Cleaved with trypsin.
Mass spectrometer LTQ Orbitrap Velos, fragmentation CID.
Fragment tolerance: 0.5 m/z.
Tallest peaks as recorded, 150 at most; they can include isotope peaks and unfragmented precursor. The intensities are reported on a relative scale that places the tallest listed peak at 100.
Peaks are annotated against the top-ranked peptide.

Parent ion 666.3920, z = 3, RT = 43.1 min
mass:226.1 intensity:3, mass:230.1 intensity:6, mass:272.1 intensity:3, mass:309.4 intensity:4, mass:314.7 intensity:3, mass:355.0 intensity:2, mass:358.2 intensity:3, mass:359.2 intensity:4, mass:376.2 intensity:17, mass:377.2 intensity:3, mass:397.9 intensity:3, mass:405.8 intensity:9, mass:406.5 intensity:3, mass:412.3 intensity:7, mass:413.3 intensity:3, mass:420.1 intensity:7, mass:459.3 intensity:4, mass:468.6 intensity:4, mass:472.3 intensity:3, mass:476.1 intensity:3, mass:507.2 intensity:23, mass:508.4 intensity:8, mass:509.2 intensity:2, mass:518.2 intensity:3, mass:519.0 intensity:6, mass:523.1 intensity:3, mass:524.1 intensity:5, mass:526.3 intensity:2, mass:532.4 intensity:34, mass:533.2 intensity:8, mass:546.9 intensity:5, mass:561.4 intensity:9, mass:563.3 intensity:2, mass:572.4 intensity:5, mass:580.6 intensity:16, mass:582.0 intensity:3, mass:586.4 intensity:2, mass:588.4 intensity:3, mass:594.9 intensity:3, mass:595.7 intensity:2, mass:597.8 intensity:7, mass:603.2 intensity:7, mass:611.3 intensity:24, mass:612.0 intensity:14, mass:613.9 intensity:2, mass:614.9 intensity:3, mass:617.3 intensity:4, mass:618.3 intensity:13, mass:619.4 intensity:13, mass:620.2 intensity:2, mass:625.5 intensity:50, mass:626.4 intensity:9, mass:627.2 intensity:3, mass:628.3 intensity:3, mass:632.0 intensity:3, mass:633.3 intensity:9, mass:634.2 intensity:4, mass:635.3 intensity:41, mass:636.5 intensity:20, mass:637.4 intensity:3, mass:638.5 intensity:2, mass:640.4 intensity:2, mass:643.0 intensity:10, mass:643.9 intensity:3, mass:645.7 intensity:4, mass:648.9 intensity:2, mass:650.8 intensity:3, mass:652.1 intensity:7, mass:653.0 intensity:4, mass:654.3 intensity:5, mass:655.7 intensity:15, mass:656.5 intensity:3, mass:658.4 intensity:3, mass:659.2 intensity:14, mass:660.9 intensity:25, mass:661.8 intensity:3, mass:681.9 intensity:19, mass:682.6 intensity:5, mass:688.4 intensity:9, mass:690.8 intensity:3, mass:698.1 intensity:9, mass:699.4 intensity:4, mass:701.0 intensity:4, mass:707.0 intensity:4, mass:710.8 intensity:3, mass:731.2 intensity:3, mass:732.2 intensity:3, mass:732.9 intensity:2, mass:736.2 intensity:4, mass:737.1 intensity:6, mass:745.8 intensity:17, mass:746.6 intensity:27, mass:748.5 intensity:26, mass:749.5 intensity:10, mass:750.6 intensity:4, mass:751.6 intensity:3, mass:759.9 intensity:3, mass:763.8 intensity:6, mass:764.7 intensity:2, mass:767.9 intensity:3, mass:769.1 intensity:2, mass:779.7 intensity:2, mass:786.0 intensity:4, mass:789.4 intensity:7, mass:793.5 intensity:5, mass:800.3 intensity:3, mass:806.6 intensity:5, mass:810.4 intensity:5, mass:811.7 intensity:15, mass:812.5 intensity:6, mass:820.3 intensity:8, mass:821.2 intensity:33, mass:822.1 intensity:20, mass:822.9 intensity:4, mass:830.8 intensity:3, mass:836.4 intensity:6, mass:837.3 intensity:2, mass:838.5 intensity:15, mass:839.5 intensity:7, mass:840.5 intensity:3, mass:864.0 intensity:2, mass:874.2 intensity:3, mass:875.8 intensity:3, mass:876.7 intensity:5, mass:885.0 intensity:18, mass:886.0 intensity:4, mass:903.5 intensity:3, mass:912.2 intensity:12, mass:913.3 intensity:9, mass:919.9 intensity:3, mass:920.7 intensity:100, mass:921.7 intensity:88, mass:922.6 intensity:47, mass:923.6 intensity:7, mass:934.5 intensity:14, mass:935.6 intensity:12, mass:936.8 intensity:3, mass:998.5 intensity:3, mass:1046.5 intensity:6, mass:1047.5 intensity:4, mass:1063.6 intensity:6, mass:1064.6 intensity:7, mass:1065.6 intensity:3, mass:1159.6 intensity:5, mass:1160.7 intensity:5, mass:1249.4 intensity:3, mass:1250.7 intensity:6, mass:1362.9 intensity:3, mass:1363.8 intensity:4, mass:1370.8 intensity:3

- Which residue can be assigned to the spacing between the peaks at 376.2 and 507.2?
  Spacing 131.0 -> methionine (M), residue mass 131.0.

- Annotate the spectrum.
  376.2 y1 +K(+229.16), 507.2 y2 +M, 635.3 y3 +Q, 748.5 y4 +I, 934.5 y5 +W, 1159.6 y7 +PQ, 580.6 y7++, 820.3 y11++, 472.3 b2 +(+229.16)-QN, 628.3 b3 +R, 838.5 b5 +PI, 1063.6 b7 +PQ, 532.4 b7++, 625.5 b8++ +W, 681.9 b9++ +I, 745.8 b10++ +Q, 811.7 b11++ +M, 618.3 y3-NH3, 611.3 b3-NH3, 377.2 y1 isotope, 508.4 y2 isotope, 636.5 y3 isotope, 749.5 y4 isotope, 839.5 b5 isotope

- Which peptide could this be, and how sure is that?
  (+229.16)-QNRPIPQWIQMK(+229.16)
Posterior probability: 99%

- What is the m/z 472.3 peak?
  Ion b2 is the peak at m/z 472.3: the first 2 residues (QN), charge 1+.

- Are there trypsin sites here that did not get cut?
  There are none.

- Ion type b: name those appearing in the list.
  b2, b3, b5, b7, b8, b9, b10 and b11.